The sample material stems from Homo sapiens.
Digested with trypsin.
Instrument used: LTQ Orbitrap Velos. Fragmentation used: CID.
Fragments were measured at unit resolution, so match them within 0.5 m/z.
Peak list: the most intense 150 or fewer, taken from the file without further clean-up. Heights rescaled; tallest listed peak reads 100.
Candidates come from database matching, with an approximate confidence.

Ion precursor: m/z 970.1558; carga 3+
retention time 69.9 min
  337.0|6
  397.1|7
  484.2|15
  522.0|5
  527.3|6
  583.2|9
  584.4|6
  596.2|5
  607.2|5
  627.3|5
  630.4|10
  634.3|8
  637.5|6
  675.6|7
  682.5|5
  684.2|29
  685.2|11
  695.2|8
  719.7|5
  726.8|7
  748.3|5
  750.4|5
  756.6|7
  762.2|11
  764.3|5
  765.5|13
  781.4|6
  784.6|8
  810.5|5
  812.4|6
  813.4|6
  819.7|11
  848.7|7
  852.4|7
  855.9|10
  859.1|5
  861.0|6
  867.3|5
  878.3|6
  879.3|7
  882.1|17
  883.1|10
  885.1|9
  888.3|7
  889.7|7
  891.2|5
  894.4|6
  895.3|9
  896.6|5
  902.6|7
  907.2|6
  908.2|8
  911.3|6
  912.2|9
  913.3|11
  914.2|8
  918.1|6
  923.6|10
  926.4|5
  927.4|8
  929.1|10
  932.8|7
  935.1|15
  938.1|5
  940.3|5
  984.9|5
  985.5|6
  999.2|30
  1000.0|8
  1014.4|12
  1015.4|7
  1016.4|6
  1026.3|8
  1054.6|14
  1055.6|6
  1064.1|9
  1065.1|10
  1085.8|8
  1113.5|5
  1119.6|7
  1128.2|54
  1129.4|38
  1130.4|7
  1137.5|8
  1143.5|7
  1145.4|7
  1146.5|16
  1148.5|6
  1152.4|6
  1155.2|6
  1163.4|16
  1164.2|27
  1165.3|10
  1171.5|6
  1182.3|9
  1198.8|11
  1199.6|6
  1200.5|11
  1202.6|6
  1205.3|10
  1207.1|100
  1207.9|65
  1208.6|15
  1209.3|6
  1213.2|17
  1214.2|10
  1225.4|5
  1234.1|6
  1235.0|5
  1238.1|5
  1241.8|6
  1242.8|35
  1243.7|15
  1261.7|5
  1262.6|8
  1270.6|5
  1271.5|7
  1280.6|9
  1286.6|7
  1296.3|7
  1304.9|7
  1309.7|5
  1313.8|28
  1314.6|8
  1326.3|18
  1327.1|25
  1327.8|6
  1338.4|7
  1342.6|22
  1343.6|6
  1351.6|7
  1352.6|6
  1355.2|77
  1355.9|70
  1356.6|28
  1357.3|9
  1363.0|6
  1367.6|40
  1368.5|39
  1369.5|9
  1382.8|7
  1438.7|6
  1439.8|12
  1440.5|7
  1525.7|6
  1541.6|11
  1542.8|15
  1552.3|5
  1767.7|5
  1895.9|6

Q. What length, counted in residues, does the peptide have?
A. 29 residues long.

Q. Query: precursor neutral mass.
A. 2907.446 Da = 3 × (m/z − 1.00728).

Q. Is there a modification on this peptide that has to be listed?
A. Affirmative: a heavy SILAC label on K12 and a heavy SILAC label on K28.

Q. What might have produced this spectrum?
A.
1. AQGPAASAEEPK(+8.01)PVEAPAANSDQTVTVK(+8.01)E (firm)

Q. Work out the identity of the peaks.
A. 484.2 y4 | 684.2 y6 | 812.4 y7 | 927.4 y8 | 1014.4 y9 | 1199.6 y11 | 1270.6 y12 | 1367.6 y13 | 1438.7 y14 | 784.6 y15(2+) | 634.3 y18(3+) | 999.2 y19(2+) | 1128.2 y21(2+) | 1207.1 y23(2+) | 1242.8 y24(2+) | 1327.1 y26(2+) | 1355.2 y27(2+) | 912.2 b10 | 1145.4 b12 | 1541.6 b16 | 819.7 b17(2+) | 855.9 b18(2+) | 1213.2 b25(2+) | 1054.6 y20-H2O(2+) | 337.0 b4-NH3 | 894.4 b10-H2O | 895.3 b10-NH3 | 583.2 y5 or b7 | 882.1 b19-H2O(2+) or y17(2+) | 1163.4 b24(2+) or y22(2+) | 685.2 y6 iso1 | 1015.4 y9 iso1 | 1368.5 y13 iso1

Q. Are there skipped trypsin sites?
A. It has none.

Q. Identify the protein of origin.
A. Brain acid soluble protein 1 (BASP1, P80723), residues 199 to 227.

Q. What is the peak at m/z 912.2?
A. The peak at m/z 912.2 is assigned to b10, which represents the first 10 residues (AQGPAASAEE), charge 1+.